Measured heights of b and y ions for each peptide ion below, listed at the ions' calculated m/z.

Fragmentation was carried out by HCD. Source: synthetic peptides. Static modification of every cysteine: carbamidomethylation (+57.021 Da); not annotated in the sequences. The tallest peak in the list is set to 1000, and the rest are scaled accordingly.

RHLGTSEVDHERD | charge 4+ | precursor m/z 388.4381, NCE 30
	147.587 <250> (b2++)
	204.129 <80> (b3++)
	232.640 <110> (b4++)
	278.627 <280> (y4++)
	283.164 <50> (b5++)
	290.146 <120> (y2)
	294.167 <1000> (b2)
	326.680 <60> (b6++)
	336.141 <70> (y5++)
	385.675 <90> (y6++)
	391.201 <140> (b7++)
	407.251 <60> (b3)
	419.188 <290> (y3)
	450.196 <50> (y7++)
	464.273 <100> (b4)
	493.712 <300> (y8++)
	498.249 <30> (b9++)
	544.236 <130> (y9++)
	556.247 <420> (y4)
	565.320 <40> (b5)
	572.747 <210> (y10++)
	629.289 <30> (y11++)
	652.353 <40> (b6)
	671.274 <400> (y5)
	770.343 <230> (y6)
	781.395 <100> (b7)
	899.385 <40> (y7)
	986.417 <100> (y8)

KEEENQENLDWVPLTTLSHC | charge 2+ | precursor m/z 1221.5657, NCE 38
	179.048 <270> (y1)
	258.145 <90> (b2)
	316.107 <1000> (y2)
	387.187 <120> (b3)
	403.139 <630> (y3)
	516.230 <350> (b4)
	617.271 <200> (y5)
	630.273 <110> (b5)
	718.319 <210> (y6)
	758.332 <120> (b6)
	887.374 <110> (b7)
	928.456 <690> (y8)
	1027.524 <70> (y9)
	1114.501 <90> (b9)
	1213.603 <60> (y10)
	1229.528 <220> (b10)
	1514.676 <70> (b12)

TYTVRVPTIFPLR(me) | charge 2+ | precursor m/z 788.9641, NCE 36
	189.135 <1000> (y1)
	265.118 <250> (b2)
	366.166 <120> (b3)
	621.336 <160> (b5)
	738.440 <90> (y12++)
	857.524 <770> (y7)
	918.504 <80> (b8)
	956.593 <140> (y8)
	1031.588 <270> (b9)
	1178.657 <440> (b10)
	1388.794 <100> (b12)

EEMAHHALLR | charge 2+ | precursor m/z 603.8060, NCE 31
	175.119 <260> (y1)
	259.092 <310> (b2)
	288.203 <90> (y2)
	305.195 <80> (y5++)
	373.725 <410> (y6++)
	390.133 <110> (b3)
	401.287 <130> (y3)
	409.243 <160> (y7++)
	461.170 <30> (b4)
	472.324 <460> (y4)
	474.763 <350> (y8++)
	539.285 <130> (y9++)
	598.229 <150> (b5)
	609.383 <1000> (y5)
	735.288 <60> (b6)
	746.442 <480> (y6)
	806.325 <50> (b7)
	817.479 <250> (y7)
	919.409 <40> (b8)
	948.520 <150> (y8)
	1032.493 <40> (b9)

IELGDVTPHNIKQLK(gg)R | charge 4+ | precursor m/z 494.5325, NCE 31
	175.119 <20> (y1)
	243.134 <400> (b2)
	356.218 <20> (b3)
	384.232 <20> (y8+++)
	393.751 <30> (y5++)
	416.583 <50> (y9+++)
	417.257 <50> (y2)
	483.288 <20> (y11+++)
	507.314 <40> (y7++)
	521.630 <20> (y12+++)
	528.266 <20> (b5)
	530.341 <50> (y3)
	540.637 <110> (y13+++)
	575.844 <320> (y8++)
	578.332 <60> (y14+++)
	624.370 <1000> (y9++)
	658.399 <120> (y4)
	674.894 <420> (y10++)
	724.428 <210> (y11++)
	781.942 <260> (y12++)
	786.494 <80> (y5)
	810.452 <830> (y13++)
	899.578 <40> (y6)
	1013.621 <80> (y7)
	1247.733 <30> (y9)